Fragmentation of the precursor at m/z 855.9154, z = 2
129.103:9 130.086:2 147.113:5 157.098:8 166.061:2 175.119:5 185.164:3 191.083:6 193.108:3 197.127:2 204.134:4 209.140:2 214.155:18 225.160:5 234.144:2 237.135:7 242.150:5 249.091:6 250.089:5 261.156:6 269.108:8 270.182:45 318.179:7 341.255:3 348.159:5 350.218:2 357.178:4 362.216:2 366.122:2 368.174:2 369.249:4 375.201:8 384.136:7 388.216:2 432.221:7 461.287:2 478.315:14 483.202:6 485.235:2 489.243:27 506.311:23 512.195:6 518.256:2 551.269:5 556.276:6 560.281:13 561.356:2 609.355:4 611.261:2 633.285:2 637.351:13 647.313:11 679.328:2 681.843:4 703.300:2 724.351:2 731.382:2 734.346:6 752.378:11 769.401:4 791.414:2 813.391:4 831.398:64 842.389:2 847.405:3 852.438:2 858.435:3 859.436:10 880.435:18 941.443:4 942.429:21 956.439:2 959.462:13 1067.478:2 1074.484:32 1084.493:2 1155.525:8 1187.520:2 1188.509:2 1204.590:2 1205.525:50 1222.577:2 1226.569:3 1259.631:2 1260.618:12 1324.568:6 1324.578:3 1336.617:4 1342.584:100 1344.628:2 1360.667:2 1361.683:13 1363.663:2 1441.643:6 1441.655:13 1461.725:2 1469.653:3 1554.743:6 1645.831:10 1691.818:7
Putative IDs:
1. GVIVHMDQPSSAGGGGGGK, confident
Elemental formula: C70H115N23O25S | Bond coverage: 17 of 18 | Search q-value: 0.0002 | Source protein: Ribonuclease E (rne, A0ABY3Z6B9) | Position in protein: 1008-1026 | Order not shown by the fragments: G1-V2
Matched peaks: y15 at 1342.584; y11 at 831.398; y14 at 1205.525; b3 at 270.182; y13 at 1074.484; y7 at 489.243; b5 at 506.311; y12-NH3 at 942.429; b8 at 880.435; a5 at 478.315; y8 at 560.281; b6 at 637.351; y12 at 959.462; y9 at 647.313; b7 at 752.378; a2 at 129.103; y5 at 375.201; HM internal at 269.108; b2 at 157.098; VH internal at 237.135; y6 at 432.221; HMD internal at 384.136; y4 at 318.179; VHMD internal at 483.202; y10 at 734.346; y17 at 1554.743; HMDQ internal at 512.195; y3 at 261.156; y16 at 1441.643; y15-H2O at 1324.568; y1 at 147.113; y2 at 204.134; b4 at 369.249; a6 at 609.355; y12-H2O at 941.443; y11-H2O at 813.391; p-NH3^2 at 847.405; a4 at 341.255; VH-CO internal at 209.140; a8 at 852.438; IVH internal at 350.218; b12-H2O at 1204.590; VHM internal at 368.174; y1-NH3 at 130.086; y14-H2O at 1187.520

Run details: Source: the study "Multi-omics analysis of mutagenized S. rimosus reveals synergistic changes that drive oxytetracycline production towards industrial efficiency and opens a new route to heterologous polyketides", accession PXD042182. Material from Streptomyces rimosus subsp. rimosus was analysed. Conditions of this sample: material: cells. Proteins were digested with trypsin. The measurements were made on Q Exactive HF. Fragments with a clear isotope pattern were recalculated as singly charged ions.